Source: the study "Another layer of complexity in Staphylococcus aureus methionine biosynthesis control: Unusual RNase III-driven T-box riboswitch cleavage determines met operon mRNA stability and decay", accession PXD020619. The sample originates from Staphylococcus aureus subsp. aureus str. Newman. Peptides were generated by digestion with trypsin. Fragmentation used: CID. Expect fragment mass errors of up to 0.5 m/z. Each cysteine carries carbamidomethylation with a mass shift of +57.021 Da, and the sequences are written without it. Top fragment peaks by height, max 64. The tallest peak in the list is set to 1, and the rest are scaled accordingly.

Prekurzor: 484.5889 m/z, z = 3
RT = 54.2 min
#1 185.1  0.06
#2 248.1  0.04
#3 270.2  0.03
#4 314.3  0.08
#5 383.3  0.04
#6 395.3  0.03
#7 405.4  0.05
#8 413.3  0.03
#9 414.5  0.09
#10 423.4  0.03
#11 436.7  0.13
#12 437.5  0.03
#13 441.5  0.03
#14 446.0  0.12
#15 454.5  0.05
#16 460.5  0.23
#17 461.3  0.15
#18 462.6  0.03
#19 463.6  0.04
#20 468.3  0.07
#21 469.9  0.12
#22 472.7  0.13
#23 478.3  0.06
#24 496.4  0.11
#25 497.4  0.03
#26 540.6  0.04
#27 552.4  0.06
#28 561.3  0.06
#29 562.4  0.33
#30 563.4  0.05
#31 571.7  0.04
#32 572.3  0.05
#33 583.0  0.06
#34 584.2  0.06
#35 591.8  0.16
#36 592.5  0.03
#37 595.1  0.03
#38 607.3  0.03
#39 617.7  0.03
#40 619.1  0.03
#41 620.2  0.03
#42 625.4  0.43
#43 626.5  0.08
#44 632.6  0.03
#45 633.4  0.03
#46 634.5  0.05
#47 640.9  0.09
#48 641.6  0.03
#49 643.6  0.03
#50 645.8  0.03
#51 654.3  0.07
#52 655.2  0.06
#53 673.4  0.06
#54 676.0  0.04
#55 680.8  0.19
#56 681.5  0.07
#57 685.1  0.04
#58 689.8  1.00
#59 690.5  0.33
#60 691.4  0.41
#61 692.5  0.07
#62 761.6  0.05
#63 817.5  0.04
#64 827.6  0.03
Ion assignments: none
Candidate sequences: none found